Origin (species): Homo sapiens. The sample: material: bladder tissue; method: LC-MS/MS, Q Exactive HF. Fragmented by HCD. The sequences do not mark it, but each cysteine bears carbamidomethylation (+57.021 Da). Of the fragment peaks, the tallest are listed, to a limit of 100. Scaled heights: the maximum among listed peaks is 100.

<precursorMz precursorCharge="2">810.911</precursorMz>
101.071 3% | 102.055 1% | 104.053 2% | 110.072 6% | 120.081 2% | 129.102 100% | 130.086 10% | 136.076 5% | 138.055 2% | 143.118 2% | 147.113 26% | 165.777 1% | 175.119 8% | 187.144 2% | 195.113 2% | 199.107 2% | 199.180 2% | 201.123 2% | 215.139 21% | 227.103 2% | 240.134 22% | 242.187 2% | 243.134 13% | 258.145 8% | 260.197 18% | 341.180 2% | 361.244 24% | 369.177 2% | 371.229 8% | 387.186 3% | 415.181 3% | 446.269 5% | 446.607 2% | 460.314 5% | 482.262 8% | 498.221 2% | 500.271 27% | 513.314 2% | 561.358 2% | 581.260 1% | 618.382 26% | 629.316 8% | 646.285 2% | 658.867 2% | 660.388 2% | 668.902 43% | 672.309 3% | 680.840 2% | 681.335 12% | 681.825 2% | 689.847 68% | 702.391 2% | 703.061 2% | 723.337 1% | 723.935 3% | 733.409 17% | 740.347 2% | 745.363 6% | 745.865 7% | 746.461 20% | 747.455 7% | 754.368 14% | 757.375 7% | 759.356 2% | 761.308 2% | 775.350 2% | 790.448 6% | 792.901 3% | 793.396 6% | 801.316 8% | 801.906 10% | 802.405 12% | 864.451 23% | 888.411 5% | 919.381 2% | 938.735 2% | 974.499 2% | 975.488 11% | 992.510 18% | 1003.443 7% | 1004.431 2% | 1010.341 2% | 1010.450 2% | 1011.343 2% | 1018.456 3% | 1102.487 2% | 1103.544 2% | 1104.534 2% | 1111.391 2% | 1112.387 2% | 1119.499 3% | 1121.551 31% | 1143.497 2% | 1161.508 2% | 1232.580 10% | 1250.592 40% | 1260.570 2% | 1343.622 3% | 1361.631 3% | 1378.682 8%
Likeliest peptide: LEKEEQMDGTVTLK - 99%
Matched intensity: 78% | Bond coverage: 13 of 13 | From protein: DNA damage-binding protein 1 (DDB1, Q16531) | Protein positions: 285-298 | Order taken from the database: none
Peak assignments: imm. Q at 101.071, imm. E at 102.055, imm. M at 104.053, y1-18 at 129.102, y1-17 at 130.086, y1 at 147.113, int(TV) at 201.123, a2 at 215.139, int(EK-18) at 240.134, y2-18 at 242.187, b2 at 243.134, int(EK) at 258.145, y2 at 260.197, y3 at 361.244, int(EKE-18) at 369.177, b3 at 371.229, int(EKE) at 387.186, y4 at 460.314, b4-18 at 482.262, b4 at 500.271, y5 at 561.358, b10^2 at 581.260, y6 at 618.382, b5 at 629.316, b12-18^2 at 672.309, y12-18^2 at 680.840, y12-17^2 at 681.335, y12^2 at 689.847, y7 at 733.409, b6-17 at 740.347, y13-18^2 at 745.363, y13-18^2 13C at 745.865, y13^2 at 754.368, b6 at 757.375, parent-18^2 at 801.906, parent-17^2 at 802.405, y8 at 864.451, b7 at 888.411, y9-18 at 974.499, y9-17 at 975.488, y9 at 992.510, b8 at 1003.443, y10-18 at 1103.544, y10-17 at 1104.534, y10 at 1121.551, b10-18 at 1143.497, b10 at 1161.508, y11-18 at 1232.580, y11 at 1250.592, b11 at 1260.570, b12-18 at 1343.622, b12 at 1361.631, y12 at 1378.682